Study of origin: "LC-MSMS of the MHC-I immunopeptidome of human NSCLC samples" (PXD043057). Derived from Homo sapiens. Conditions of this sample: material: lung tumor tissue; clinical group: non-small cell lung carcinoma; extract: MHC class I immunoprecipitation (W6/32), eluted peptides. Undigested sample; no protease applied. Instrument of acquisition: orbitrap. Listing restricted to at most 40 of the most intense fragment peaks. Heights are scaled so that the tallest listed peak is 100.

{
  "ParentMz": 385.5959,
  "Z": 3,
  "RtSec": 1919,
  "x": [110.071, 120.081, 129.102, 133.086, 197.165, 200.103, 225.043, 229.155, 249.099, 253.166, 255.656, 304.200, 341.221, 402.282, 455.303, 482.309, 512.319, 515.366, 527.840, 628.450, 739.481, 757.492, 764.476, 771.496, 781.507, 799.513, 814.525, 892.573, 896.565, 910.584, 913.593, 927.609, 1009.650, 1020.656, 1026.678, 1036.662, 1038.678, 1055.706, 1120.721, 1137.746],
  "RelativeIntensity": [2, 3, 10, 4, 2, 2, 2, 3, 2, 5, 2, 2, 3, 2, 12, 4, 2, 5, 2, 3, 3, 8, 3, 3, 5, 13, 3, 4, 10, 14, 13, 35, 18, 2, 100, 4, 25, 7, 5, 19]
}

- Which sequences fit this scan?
    KIRELLRKV (0.99)

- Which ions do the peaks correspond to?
  y8 1026.68, y8-NH3 1009.65, y7 913.59, b7^2+ 455.30, y7-NH3 896.57, y6 757.49, y4 515.37, b7-NH3 892.57, y5 628.45, y2-NH3 229.16, y6-H2O 739.48, y3 402.28, IREL internal 512.32, b4-NH3^2+ 255.66

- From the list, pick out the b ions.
  b7.